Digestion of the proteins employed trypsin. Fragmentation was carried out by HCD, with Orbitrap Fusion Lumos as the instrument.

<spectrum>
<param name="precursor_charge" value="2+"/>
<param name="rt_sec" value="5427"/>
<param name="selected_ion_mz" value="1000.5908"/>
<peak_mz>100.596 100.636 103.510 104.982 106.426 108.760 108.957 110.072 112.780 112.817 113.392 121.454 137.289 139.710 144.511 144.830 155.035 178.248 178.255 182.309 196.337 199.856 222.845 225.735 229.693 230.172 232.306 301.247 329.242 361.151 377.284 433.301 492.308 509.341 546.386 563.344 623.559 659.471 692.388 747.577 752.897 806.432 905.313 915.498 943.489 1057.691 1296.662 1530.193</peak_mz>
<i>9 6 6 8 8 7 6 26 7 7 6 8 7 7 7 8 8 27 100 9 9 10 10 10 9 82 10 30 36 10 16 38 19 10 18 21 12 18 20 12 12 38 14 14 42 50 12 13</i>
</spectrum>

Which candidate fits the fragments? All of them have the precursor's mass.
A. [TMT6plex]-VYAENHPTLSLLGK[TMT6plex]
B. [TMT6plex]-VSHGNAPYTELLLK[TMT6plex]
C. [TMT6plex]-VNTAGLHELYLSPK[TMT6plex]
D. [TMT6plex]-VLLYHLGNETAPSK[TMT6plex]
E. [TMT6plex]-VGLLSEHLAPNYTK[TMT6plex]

Answer: A, [TMT6plex]-VYAENHPTLSLLGK[TMT6plex].

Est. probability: 99%
Peak identities: [(110.07, "imm H"), (230.17, "cleaved tag"), (301.25, "a1"), (329.24, "b1"), (433.30, "y2"), (492.31, "b2"), (546.39, "y3"), (563.34, "b3"), (659.47, "y4"), (692.39, "b4"), (806.43, "b5"), (915.50, "a6"), (943.49, "b6"), (1057.69, "y8")]